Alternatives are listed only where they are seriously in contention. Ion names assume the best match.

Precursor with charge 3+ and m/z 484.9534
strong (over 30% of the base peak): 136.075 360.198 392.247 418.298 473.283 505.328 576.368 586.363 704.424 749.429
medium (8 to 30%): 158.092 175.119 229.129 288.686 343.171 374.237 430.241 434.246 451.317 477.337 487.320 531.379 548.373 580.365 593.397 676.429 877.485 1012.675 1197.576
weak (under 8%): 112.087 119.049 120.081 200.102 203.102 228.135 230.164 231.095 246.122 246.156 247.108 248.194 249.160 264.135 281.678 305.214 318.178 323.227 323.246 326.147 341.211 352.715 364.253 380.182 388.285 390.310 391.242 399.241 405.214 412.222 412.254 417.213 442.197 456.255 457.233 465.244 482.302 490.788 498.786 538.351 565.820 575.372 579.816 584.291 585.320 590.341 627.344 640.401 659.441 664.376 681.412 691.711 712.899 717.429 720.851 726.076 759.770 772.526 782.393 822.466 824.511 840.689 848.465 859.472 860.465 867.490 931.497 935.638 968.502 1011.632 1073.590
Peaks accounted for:
imm(Y) 136.075
b4 704.424
b2 505.328
y5 586.363
y4 473.283
b3 576.368
y6 749.429
b1 392.247
y3 360.198
y1 175.119
a3 548.373
y2-NH3 229.129
a2 477.337
y3-NH3 343.171
b2-H2O 487.320
a4 676.429
y1-NH3 158.092
y7 877.485
y7-NH3 860.465
b5 867.490
tag ion 305.214
internal IN 228.135
y2 246.156
internal AQ 200.102
imm(R-NH3) 112.087
y8-NH3 931.497
y4-NH3 456.255
internal QYL 405.214
a1 364.253
internal LINA 412.254
Best candidate: [TMTpro]-SLAQYLINAR
Confidence: near certain, 99%
Alternatives: none close
Calculated mass: 1451.8421 Da
Share of listed intensity explained: 66%
Cleavages seen: 9 of 9
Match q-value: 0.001
Order not shown by the fragments: none

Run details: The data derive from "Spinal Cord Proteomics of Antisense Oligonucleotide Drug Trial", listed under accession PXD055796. Organism(s): Homo sapiens. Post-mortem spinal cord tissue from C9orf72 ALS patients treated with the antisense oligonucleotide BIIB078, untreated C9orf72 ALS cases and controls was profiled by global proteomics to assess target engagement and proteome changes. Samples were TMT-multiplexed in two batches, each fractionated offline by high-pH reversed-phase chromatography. Experimental condition: run type: fraction series; material: spinal cord tissue; extract: high-pH reversed-phase peptide fraction; fraction: 23. Digestion of the proteins employed trypsin. Precursors were fragmented using HCD; instrument: Orbitrap Astral.